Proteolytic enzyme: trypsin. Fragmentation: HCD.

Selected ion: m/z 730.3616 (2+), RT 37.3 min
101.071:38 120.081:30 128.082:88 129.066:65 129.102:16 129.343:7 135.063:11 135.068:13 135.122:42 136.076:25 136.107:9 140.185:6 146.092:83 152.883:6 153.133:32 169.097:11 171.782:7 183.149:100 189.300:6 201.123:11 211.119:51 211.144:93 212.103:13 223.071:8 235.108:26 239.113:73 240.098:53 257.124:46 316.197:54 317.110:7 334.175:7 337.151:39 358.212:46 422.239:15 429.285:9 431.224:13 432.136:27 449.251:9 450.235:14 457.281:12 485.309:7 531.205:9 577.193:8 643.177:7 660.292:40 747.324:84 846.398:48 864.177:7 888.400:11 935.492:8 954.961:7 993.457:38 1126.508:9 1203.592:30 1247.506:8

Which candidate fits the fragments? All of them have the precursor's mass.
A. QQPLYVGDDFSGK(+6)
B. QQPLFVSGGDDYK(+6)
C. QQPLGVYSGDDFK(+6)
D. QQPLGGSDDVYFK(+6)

The peptide is QQPLFVSGGDDYK(+6) (B). How many b and y ions does each candidate match? 4 for A, 9 for B, 4 for C and 4 for D.

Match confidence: 99%
Marked peaks:
101.071	a1
120.081	imm. F
135.122	y1-H2O
136.076	imm. Y
136.107	y1-NH3
153.133	y1
183.149	int(PL-CO)
211.144	int(PL)
239.113	b2-H2O
240.098	b2-NH3
257.124	b2
316.197	y2
317.110	int(SGGD)
334.175	int(FVS)
337.151	b3-NH3
358.212	int(PLF)
431.224	y3
449.251	b4-H2O
450.235	b4-NH3
457.281	int(PLFV)
660.292	y6
747.324	y7
846.398	y8
993.457	y9
1126.508	b11-H2O
1203.592	y11